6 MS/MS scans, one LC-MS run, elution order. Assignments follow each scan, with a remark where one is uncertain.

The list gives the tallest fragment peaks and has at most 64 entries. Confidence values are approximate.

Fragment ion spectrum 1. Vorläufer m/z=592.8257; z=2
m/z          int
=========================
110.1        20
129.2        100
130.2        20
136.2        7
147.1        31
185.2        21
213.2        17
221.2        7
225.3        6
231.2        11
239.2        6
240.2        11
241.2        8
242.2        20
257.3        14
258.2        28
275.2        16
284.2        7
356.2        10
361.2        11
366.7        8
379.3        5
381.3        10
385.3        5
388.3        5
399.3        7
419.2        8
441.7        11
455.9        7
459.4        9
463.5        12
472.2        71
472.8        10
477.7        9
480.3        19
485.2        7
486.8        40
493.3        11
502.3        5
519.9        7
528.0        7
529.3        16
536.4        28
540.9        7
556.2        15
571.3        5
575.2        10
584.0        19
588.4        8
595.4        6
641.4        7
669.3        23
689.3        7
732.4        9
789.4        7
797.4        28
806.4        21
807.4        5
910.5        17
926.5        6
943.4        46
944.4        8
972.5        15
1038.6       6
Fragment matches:
- 147.1: y1 +K
- 275.2: y2 +Q
- 388.3: y3 +I
- 459.4: y4 +A
- 588.4: y5 +E
- 806.4: y6 +W[Dioxidation]
- 943.4: y7 +H
- 472.2: y7^2
- 536.4: y8^2 +K
- 242.2: b2 +LK
- 379.3: b3 +H
- 797.4: b6 +W[Dioxidation]EA
- 910.5: b7 +I
- 1038.6: b8 +Q
- 129.2: y1-18
- 258.2: y2-17
- 571.3: y5-17
- 789.4: y6-17
- 926.5: y7-17
- 225.3: b2-17
- 361.2: b3-18
- 584.0: precursor-18^2
- 110.1: immonium H
- 807.4: y6 isotope
- 944.4: y7 isotope
Potential peptides:
- LKHW[Dioxidation]EAIQK - probable

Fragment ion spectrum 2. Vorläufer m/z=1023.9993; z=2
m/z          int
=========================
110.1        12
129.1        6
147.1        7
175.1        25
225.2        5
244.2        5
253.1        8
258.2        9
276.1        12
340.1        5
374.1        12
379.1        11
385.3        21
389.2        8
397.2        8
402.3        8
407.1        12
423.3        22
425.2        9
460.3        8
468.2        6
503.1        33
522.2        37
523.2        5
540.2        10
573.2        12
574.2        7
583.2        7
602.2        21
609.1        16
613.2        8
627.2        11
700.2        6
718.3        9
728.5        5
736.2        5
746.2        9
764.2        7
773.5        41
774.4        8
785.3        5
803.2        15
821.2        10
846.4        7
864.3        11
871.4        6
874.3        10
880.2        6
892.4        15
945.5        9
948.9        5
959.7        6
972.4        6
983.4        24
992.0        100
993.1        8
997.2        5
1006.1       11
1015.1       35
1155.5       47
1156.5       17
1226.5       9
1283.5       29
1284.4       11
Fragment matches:
- 175.1: y1 +R
- 276.1: y2 +T
- 389.2: y3 +L
- 460.3: y4 +A
- 573.2: y5 +I
- 773.5: y7 +AE
- 945.5: y9 +GD
- 1155.5: y11 +PL
- 1226.5: y12 +A
- 1283.5: y13 +G
- 959.7: y19^2
- 425.2: b4
- 540.2: b5 +D
- 627.2: b6 +S
- 764.2: b7 +H
- 821.2: b8 +G
- 892.4: b9 +A
- 258.2: y2-18
- 407.1: b4-18
- 522.2: b5-18
- 609.1: b6-18
- 746.2: b7-18
- 803.2: b8-18
- 874.3: b9-18
- 972.4: b10-17
- 397.2: a4
- 736.2: a7
- 864.3: a9
- 1015.1: precursor-18^2
- 110.1: immonium H
- 774.4: y7 isotope
- 1156.5: y11 isotope
- 1284.4: y13 isotope
Potential peptides:
- Q[Deamidated]GTHDSHGAPLGDAEIALTR - secure

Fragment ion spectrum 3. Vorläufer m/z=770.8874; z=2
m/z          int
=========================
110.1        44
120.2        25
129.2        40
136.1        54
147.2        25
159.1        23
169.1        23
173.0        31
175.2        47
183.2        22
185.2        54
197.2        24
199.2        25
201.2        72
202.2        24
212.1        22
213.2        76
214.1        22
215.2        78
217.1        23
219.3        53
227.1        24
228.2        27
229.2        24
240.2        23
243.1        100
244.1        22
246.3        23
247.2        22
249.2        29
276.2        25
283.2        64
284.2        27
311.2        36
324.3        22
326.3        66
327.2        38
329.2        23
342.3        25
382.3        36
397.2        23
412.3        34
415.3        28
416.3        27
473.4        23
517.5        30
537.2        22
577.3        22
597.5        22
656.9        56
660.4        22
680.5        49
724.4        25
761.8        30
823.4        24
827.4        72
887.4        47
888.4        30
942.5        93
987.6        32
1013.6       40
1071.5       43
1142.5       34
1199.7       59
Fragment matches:
- 175.2: y1 +R
- 246.3: y2 +A
- 517.5: y5 +TGI
- 680.5: y6 +Y
- 827.4: y7 +F
- 942.5: y8 +N[Deamidated]
- 1071.5: y9 +E
- 1142.5: y10 +A
- 1199.7: y11 +G
- 243.1: b2 +EL
- 342.3: b3 +V
- 228.2: y2-18
- 324.3: b3-18
- 215.2: a2
- 761.8: precursor-18^2
- 120.2: immonium F
- 136.1: immonium Y
Potential peptides:
- ELVGAEN[Deamidated]FYTGIAR - secure

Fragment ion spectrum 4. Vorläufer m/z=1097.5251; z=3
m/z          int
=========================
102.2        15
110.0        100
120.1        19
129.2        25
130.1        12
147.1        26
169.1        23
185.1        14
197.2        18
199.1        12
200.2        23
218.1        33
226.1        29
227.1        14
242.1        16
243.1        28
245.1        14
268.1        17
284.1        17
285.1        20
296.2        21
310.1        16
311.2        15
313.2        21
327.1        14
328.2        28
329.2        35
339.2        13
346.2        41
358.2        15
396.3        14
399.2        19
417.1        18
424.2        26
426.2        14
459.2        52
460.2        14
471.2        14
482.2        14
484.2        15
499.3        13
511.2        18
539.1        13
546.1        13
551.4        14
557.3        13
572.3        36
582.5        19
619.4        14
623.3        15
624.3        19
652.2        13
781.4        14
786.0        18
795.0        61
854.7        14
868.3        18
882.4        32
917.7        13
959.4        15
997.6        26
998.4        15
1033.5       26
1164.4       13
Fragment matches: nothing assigned
Potential peptides: none found

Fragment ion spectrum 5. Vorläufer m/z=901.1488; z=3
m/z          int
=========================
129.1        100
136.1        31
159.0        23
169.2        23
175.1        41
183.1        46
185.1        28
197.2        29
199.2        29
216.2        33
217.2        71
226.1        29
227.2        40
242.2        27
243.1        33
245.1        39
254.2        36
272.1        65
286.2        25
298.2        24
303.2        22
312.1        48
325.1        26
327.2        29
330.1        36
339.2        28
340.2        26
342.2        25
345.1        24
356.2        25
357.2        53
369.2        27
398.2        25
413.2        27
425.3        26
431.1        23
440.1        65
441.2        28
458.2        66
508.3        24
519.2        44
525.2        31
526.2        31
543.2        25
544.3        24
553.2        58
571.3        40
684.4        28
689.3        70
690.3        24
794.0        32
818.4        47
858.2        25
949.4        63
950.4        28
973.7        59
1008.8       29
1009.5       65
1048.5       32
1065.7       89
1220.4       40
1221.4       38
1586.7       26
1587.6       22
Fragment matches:
- 175.1: y1 +R
- 519.2: y5
- 689.3: y7 +GI
- 345.1: y7^2
- 818.4: y8 +E
- 949.4: y9 +M
- 1048.5: y10 +V
- 1220.4: y12 +GD
- 1586.7: y16
- 794.0: y16^2
- 973.7: y20^2
- 1009.5: y21^2 +A
- 1065.7: y22^2 +I
- 129.1: b2 +AG
- 242.2: b3 +I
- 357.2: b4 +D
- 458.2: b5 +T
- 571.3: b6 +I
- 286.2: b6^2
- 440.1: b5-18
- 553.2: b6-18
- 543.2: a6
- 684.4: b7 or b15^2
- 858.2: y17^2 or y26^3
- 690.3: y7 isotope
- 950.4: y9 isotope
- 1221.4: y12 isotope
- 1587.6: y16 isotope
Potential peptides:
- AGIDTIIASGSKPGVIGDVMEGISVGTR as its M+1 isotope - secure

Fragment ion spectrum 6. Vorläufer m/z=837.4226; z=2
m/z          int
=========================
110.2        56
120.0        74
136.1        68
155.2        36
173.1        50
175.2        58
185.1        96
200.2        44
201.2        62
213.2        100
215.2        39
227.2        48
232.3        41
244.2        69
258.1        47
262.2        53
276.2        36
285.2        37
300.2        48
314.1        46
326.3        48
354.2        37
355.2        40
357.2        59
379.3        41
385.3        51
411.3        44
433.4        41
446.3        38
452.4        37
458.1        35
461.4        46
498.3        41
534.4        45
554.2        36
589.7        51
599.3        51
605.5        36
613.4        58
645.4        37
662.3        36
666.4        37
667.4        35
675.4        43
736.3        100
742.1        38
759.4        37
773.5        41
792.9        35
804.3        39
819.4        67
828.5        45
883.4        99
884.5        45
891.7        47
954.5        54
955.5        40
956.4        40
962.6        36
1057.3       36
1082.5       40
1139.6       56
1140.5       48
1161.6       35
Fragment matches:
- 244.2: y2 +KP
- 446.3: y4 +SD
- 804.3: y8
- 891.7: y9 +S
- 554.2: b6
Potential peptides:
- KSAAPVVESSPSSSDKP as its M+1 isotope - outside chance

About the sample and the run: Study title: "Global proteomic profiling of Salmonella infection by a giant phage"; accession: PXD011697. The sample comes from Salmonella phage SPN3US. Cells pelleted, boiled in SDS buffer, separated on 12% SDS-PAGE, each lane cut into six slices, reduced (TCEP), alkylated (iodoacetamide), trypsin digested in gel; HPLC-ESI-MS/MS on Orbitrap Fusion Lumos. The protease here was trypsin. Acquired on Orbitrap Fusion Lumos. Low-resolution MS/MS; allow 0.5 m/z on fragment masses.